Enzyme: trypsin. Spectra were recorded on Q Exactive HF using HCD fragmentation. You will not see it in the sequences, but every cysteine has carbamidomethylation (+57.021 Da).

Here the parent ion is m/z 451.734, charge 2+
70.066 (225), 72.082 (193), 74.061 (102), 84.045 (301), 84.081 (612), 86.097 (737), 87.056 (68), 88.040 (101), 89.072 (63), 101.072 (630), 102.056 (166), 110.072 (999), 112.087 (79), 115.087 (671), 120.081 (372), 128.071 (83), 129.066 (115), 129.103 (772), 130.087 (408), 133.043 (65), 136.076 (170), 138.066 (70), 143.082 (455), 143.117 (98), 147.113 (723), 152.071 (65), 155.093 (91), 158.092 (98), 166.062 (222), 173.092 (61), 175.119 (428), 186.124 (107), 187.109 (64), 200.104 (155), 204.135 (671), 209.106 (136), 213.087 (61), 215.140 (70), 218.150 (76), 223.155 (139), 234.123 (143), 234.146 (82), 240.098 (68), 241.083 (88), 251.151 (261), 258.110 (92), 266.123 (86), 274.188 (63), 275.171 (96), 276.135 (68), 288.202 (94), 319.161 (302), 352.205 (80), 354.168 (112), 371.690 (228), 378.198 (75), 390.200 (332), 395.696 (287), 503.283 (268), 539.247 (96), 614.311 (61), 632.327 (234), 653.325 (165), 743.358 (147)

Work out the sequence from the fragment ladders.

A precursor at m/z 451.734 with charge 2+ means a neutral mass of 901.453 Da.

In the y series, reading runs from the C-terminus and begins at water plus a proton (19.018):
y1 147.113: +128.095 = K
y2 204.135: +57.022 = G
y3 319.161: +115.026 = a gap consistent with D
y4 390.200: +71.039 = A
y5 503.283: +113.083 = L/I
y6 632.327: +129.044 = E
Subtracting the last y ion from MH+: 270.13 = a gap that fits N + R (order open)

Together the steps give {270.13}ELA{115.026}GK, with each open stretch written as its mass. Leu and Ile weigh the same, so both are written L.

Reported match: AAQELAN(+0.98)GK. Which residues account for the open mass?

270.13 = AAQ (calculated 270.133)
115.026 = N(+0.98) (calculated 115.027)
The peptide's calculated mass is 901.451 Da.

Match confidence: near certain, 99%
Ions assigned:
147.113	y1+
204.135	y2+
319.161	y3+
390.200	y4+
503.283	y5+
632.327	y6+
143.082	b2+
129.103	y1-H2O+
130.087	y1-NH3+
186.124	y2-H2O+
187.109	y2-NH3+
614.311	y6-H2O+
743.358	y7-NH3+
371.690	y7-H2O++
115.087	a2+
84.045	E-H2O immonium
84.081	K-NH3 immonium
86.097	L/I immonium
101.072	Q immonium
102.056	E immonium